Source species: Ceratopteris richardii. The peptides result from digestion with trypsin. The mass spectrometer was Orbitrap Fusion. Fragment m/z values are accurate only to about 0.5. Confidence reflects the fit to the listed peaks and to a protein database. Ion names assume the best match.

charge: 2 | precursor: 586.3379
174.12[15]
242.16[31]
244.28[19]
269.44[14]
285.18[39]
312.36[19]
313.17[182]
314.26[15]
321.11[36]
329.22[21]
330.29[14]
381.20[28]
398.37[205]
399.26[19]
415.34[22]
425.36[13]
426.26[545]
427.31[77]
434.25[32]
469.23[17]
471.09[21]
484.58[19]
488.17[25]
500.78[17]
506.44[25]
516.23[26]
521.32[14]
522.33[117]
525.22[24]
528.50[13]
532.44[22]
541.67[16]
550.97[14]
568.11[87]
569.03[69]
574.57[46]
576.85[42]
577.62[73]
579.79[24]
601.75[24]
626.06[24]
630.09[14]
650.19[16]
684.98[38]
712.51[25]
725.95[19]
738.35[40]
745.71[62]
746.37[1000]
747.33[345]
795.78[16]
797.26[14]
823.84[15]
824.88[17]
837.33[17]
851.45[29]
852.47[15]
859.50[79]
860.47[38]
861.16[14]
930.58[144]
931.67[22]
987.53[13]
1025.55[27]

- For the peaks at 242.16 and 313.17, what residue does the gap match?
  Spacing 71.01 -> alanine (A), residue mass 71.04.

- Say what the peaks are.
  {"y3": 321.11, "y4": 434.25, "y7": 746.37, "y8": 859.50, "y9": 930.58, "y10(2+)": 522.33, "b3": 242.16, "b4": 313.17, "b5": 426.26, "b8": 738.35, "b9": 851.45, "a4": 285.18, "a5": 398.37, "b5 13C": 427.31, "y7 13C": 747.33, "b9 13C": 852.47, "y8 13C": 860.47, "y9 13C": 931.67}

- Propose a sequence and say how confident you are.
  GAIALPSQISSK - almost certain

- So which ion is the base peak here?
  m/z 746.37 represents y7, namely the last 7 residues (PSQISSK), charge 1+.

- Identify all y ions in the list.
  y3, y4, y7, y8, y9 and y10.